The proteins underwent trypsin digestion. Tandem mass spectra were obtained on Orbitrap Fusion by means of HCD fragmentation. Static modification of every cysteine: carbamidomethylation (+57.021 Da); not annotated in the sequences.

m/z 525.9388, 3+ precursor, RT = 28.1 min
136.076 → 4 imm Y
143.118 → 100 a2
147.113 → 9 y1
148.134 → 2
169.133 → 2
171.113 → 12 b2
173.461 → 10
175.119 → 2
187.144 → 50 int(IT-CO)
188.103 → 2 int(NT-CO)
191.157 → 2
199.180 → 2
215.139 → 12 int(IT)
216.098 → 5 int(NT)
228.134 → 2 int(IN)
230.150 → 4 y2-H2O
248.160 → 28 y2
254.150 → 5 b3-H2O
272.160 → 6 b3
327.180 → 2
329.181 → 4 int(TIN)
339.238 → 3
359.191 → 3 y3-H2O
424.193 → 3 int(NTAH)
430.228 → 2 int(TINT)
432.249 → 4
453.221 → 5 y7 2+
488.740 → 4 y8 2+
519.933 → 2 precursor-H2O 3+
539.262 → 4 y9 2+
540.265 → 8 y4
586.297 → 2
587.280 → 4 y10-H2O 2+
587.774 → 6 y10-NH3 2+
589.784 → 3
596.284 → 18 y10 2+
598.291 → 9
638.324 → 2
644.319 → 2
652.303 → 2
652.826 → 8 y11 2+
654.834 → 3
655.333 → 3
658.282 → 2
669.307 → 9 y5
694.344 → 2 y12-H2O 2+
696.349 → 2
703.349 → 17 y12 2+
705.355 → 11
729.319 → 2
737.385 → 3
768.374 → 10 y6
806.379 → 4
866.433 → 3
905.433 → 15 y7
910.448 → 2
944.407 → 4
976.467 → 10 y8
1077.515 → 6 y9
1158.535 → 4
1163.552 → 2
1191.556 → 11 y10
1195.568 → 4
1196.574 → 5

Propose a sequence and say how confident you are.
GITINTAHVEYETK
Match probability: 99%

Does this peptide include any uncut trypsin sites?
Zero missed sites.

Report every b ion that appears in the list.
b2 and b3.